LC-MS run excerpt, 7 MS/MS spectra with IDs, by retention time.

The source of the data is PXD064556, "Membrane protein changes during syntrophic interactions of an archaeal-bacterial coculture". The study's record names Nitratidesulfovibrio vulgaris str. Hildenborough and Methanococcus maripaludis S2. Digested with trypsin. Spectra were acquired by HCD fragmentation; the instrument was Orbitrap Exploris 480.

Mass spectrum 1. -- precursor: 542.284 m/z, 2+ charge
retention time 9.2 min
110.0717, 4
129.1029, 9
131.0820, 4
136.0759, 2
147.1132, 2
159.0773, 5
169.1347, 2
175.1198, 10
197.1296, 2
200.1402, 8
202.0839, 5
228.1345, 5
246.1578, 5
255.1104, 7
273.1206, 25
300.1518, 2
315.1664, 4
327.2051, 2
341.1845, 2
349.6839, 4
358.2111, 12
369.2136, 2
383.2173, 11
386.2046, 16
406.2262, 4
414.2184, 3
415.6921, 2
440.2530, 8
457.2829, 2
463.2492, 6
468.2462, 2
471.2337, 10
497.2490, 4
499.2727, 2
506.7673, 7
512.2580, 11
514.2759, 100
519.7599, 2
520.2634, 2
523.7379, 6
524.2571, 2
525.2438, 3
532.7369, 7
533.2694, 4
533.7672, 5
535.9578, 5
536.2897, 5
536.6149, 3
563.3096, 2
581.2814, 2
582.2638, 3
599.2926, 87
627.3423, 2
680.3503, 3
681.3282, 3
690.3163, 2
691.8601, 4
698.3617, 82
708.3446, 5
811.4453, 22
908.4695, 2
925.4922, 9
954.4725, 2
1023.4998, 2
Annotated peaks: 110.0717 [imm(H)]; 131.0820 [a2]; 159.0773 [b2]; 175.1198 [y1]; 200.1402 [NL-CO internal]; 202.0839 [SN internal]; 228.1345 [NL internal]; 246.1578 [y2]; 255.1104 [b3-H2O]; 273.1206 [b3]; 300.1518 [y5++]; 315.1664 [SNL internal]; 327.2051 [NLV internal]; 349.6839 [y6++]; 358.2111 [a4]; 383.2173 [y3]; 386.2046 [b4]; 406.2262 [y7++]; 463.2492 [y8++]; 468.2462 [b5-NH3]; 506.7673 [y9++]; 512.2580 [y4]; 533.7672 [prec-NH3++]; 581.2814 [y5-H2O]; 582.2638 [y5-NH3]; 599.2926 [y5]; 680.3503 [y6-H2O]; 681.3282 [y6-NH3]; 698.3617 [y6]; 811.4453 [y7]; 908.4695 [y8-NH3]; 925.4922 [y8]
Candidates:
1. ASNLVSEHAR	very high

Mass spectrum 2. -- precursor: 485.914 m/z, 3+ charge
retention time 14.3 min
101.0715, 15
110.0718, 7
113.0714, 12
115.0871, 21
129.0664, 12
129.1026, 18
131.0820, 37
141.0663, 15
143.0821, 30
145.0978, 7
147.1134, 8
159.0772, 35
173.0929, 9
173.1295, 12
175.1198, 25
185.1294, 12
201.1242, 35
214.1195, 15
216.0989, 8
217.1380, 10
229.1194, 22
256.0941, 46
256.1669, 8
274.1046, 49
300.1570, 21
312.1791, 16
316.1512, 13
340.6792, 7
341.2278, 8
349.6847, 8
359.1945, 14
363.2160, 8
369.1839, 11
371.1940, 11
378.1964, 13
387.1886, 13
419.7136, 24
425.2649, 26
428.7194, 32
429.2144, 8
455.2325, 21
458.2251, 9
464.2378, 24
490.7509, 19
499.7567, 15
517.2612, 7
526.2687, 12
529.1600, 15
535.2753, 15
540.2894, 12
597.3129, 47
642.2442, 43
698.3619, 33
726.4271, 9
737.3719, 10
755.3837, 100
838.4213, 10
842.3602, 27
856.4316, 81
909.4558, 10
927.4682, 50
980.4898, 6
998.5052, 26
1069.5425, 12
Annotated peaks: 110.0718 [imm(H)]; 115.0871 [AA-CO internal]; 131.0820 [a2]; 141.0663 [b2-H2O]; 143.0821 [AA internal]; 145.0978 [AT-CO internal]; 159.0772 [b2]; 173.0929 [AT internal]; 175.1198 [y1]; 185.1294 [LA internal]; 201.1242 [DL-CO internal]; 214.1195 [AAA internal]; 216.0989 [GTG internal]; 229.1194 [DL internal]; 256.0941 [b3-H2O]; 256.1669 [LAA internal]; 274.1046 [b3]; 300.1570 [DLA internal]; 312.1791 [y2]; 316.1512 [SDL internal]; 340.6792 [y6-H2O++]; 349.6847 [y6++]; 359.1945 [a4]; 371.1940 [DLAA internal]; 378.1964 [y7++]; 387.1886 [b4]; 419.7136 [y8-H2O++]; 425.2649 [y3]; 428.7194 [y8++]; 455.2325 [y9-H2O++]; 458.2251 [b5]; 464.2378 [y9++]; 490.7509 [y10-H2O++]; 499.7567 [y10++]; 526.2687 [y11-H2O++]; 535.2753 [y11++]; 540.2894 [y4]; 597.3129 [y5]; 698.3619 [y6]; 737.3719 [y7-H2O]; 755.3837 [y7]; 838.4213 [y8-H2O]; 856.4316 [y8]; 909.4558 [y9-H2O]; 927.4682 [y9]; 980.4898 [y10-H2O]; 998.5052 [y10]; 1069.5425 [y11]
Candidates:
1. ASDLAAATGTGDIHR	very high

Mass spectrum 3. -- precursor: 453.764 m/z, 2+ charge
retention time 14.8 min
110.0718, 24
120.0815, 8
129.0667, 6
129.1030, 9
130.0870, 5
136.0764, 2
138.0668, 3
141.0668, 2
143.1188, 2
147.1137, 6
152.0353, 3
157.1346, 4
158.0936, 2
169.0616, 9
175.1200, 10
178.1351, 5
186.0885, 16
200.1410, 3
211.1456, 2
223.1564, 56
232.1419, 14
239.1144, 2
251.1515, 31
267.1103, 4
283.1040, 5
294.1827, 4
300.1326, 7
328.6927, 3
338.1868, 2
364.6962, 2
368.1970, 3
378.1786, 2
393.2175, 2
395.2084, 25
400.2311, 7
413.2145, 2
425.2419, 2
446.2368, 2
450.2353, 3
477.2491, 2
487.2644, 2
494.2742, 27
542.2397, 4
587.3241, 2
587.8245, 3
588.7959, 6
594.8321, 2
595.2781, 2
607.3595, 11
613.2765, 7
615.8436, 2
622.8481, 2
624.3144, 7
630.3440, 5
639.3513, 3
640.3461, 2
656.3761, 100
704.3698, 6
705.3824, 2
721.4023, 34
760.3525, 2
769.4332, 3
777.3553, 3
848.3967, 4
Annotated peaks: 110.0718 [imm(H)]; 158.0936 [y1-NH3]; 175.1200 [y1]; 211.1456 [IP internal]; 223.1564 [a2]; 232.1419 [y2]; 251.1515 [b2]; 328.6927 [y6++]; 425.2419 [PIVD internal]; 446.2368 [y4]; 639.3513 [y6-NH3]; 656.3761 [y6]
Candidates:
1. HIPIVDGR	very high
Looks chimeric with: GQNLVGYR/2 at m/z 453.75, with 186.0885 [b2]; 300.1326 [b3]; 338.1868 [y2]; 395.2084 [y3]; 413.2145 [b4]; 494.2742 [y4]; 607.3595 [y5]; 721.4023 [y6]

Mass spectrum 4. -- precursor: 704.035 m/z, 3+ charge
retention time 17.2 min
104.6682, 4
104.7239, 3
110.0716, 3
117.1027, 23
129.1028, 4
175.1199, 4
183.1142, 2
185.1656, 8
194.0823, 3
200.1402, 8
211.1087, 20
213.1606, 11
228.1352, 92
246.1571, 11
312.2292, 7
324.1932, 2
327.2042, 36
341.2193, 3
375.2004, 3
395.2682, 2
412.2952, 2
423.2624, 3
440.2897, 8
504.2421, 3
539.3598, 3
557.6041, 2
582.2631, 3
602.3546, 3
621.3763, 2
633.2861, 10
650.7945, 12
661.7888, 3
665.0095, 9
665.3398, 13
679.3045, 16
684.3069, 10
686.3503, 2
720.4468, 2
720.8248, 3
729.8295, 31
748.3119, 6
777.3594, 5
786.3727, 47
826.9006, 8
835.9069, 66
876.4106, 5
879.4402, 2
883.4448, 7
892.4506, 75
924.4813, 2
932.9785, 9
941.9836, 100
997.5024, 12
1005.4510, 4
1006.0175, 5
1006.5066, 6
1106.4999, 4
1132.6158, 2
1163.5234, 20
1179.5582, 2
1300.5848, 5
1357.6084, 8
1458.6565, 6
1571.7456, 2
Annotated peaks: 110.0716 [imm(H)]; 175.1199 [y1]; 185.1656 [VI-CO internal]; 200.1402 [a2]; 211.1087 [b2-NH3]; 213.1606 [VI internal]; 228.1352 [b2]; 246.1571 [y2]; 312.2292 [VIV internal]; 327.2042 [b3]; 341.2193 [QVI internal]; 375.2004 [y3]; 412.2952 [a4]; 423.2624 [b4-NH3]; 440.2897 [b4]; 504.2421 [y4]; 539.3598 [b5]; 582.2631 [y10++]; 633.2861 [y5]; 650.7945 [y11++]; 679.3045 [y12++]; 720.8248 [y13-H2O++]; 729.8295 [y13++]; 748.3119 [y6]; 777.3594 [y14-H2O++]; 786.3727 [y14++]; 826.9006 [y15-H2O++]; 835.9069 [y15++]; 876.4106 [y7]; 883.4448 [y16-H2O++]; 892.4506 [y16++]; 932.9785 [b17++]; 941.9836 [y17++]; 997.5024 [y18-NH3++]; 1005.4510 [y8]; 1006.0175 [y18++]; 1106.4999 [y9]; 1163.5234 [y10]; 1300.5848 [y11]; 1357.6084 [y12]; 1458.6565 [y13]; 1571.7456 [y14]
Candidates:
1. VQVIVLTGHGTEKDEEEAR	very high

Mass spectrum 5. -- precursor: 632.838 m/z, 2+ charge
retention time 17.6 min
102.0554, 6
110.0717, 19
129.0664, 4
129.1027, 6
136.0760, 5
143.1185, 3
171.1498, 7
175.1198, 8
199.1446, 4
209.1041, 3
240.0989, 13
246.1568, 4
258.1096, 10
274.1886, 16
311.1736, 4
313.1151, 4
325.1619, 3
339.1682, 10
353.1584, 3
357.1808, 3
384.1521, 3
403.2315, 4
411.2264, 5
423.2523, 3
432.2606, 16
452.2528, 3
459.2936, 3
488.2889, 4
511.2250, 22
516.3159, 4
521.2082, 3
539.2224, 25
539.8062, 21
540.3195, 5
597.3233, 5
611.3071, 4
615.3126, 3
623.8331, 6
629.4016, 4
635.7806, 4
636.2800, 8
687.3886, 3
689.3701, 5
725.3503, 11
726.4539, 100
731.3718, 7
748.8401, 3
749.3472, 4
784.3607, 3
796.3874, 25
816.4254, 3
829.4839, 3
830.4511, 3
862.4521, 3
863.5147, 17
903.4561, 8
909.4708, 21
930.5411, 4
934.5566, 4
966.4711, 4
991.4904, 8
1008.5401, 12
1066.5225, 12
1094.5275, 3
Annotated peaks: 102.0554 [imm(E)]; 110.0717 [imm(H)]; 175.1198 [y1]; 209.1041 [AH internal]; 274.1886 [y2]; 313.1151 [b4-H2O]; 353.1584 [GSAH internal]; 384.1521 [b5-H2O]; 403.2315 [y3]; 423.2523 [y7-H2O++]; 432.2606 [y7++]; 511.2250 [a6]; 516.3159 [y4]; 521.2082 [b6-H2O]; 539.2224 [b6]; 539.8062 [y10++]; 597.3233 [y11++]; 623.8331 [prec-H2O++]; 629.4016 [y5]; 636.2800 [b7]; 726.4539 [y6]; 862.4521 [b9]; 863.5147 [y7]; 934.5566 [y8]; 991.4904 [b10]
Candidates:
1. ADGSAHPLLEVR	very high

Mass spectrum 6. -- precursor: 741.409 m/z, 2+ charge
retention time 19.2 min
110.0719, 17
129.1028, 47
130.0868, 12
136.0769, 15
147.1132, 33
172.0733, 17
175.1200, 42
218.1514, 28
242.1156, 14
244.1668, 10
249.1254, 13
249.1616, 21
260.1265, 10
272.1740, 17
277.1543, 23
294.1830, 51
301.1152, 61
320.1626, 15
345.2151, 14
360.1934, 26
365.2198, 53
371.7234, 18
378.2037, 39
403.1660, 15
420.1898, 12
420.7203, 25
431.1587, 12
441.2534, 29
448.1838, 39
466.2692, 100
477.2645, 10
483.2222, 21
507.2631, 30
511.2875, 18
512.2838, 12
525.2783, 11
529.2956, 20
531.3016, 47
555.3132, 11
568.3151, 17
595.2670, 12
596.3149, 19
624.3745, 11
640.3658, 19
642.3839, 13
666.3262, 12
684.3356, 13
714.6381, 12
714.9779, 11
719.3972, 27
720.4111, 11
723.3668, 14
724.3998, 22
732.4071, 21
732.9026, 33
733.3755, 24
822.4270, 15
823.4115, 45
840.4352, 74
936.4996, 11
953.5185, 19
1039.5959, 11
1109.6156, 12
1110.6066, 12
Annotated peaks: 175.1200 [y1]; 242.1156 [b3-H2O]; 260.1265 [b3]; 420.7203 [y7++]; 477.2645 [y8++]; 511.2875 [b6-H2O]; 529.2956 [b6]; 531.3016 [y4]; 555.3132 [y10++]; 624.3745 [b7-H2O]; 640.3658 [y12++]; 642.3839 [b7]; 666.3262 [PPDEAR internal]; 732.4071 [prec-H2O++]; 732.9026 [prec-NH3++]; 822.4270 [y7-H2O]; 823.4115 [y7-NH3]; 840.4352 [y7]; 936.4996 [y8-NH3]; 953.5185 [y8]; 1109.6156 [y10]
Candidates:
1. TTGIGVLPPDEARR	very high

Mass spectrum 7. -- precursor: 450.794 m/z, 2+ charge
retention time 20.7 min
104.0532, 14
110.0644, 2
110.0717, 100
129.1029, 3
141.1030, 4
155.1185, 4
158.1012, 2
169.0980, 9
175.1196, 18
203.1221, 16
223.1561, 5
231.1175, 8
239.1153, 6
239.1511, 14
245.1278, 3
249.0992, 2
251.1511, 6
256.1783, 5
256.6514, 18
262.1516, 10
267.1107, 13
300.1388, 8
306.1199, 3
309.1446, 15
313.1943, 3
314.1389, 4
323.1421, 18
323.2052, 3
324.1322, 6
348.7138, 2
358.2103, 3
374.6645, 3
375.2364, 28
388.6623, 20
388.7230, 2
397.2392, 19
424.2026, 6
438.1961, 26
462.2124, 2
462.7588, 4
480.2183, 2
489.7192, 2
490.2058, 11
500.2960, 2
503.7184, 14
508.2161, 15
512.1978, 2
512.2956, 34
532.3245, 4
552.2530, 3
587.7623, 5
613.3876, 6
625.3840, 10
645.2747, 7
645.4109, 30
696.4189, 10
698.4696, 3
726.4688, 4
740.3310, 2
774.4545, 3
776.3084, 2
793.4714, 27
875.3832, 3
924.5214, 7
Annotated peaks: 175.1196 [y1]; 239.1511 [b2-NH3]; 256.1783 [b2]; 323.2052 [y5++]; 500.2960 [b4]; 613.3876 [b5]; 645.4109 [y5]; 698.4696 [a6]; 726.4688 [b6]
Candidates:
1. VRPFILR	high
Looks chimeric with: HEGPSHMVMPAIHLSR/4 at m/z 450.48, with 262.1516 [y2]; 267.1107 [b2]; 324.1322 [b3]; 375.2364 [y3]; 508.2161 [b5]; 512.2956 [y4]; 625.3840 [y5]; 645.2747 [b6]; 696.4189 [y6]; 793.4714 [y7]; 875.3832 [b8]